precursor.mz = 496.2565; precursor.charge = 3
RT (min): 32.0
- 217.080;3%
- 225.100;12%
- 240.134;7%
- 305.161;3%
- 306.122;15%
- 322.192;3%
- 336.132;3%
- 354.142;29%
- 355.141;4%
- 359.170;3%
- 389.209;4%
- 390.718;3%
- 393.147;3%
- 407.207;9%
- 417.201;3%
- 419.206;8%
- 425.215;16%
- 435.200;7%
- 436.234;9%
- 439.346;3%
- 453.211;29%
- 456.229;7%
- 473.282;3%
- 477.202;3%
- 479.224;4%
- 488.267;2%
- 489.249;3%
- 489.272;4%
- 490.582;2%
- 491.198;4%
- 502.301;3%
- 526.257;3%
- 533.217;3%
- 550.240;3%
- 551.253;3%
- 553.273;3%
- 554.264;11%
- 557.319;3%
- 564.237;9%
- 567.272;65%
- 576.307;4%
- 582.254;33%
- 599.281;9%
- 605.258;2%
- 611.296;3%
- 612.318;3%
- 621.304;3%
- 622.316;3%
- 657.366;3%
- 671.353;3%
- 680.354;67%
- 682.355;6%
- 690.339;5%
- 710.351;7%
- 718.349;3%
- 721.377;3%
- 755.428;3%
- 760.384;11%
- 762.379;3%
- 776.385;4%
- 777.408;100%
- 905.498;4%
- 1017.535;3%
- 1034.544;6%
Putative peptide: HSEVEKPLMNFR (prob. 0.99)
PTMs: none
Chemical formula: C65H103N19O19S
Calculated monoisotopic mass: 1485.7398 Da
Mass error: +5.3 ppm
Intensity explained: 75%
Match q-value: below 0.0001
Taxon: Homo sapiens
Observed mass: 1485.748 Da
Specificity: one end was not made by the enzyme
Assigned peaks:
225.10 → b2+
305.16 → y2-NH3+
322.19 → y2+
336.13 → b3-H2O+
354.14 → b3+
389.21 → y6++
419.21 → y3-NH3+
425.22 → a4+
435.20 → b4-H2O+
436.23 → y3+
453.21 → b4+
456.23 → int. PLMN
490.58 → parent-NH3+++
526.26 → b9++
550.24 → y4-NH3+
564.24 → b5-H2O+
567.27 → y4+
582.25 → b5+
680.35 → y5+
682.36 → a6+
710.35 → b6+
760.38 → y6-NH3+
777.41 → y6+
905.50 → y7+
1017.54 → y8-NH3+
1034.54 → y8+

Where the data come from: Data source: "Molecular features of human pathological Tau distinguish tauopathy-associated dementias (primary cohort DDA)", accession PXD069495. Species of origin: Homo sapiens. Experimental condition: material: cerebral cortex; clinical group: Alzheimer disease; extract: sarkosyl-insoluble fraction. The protease here was trypsin. Tandem mass spectra were obtained on timsTOF Pro.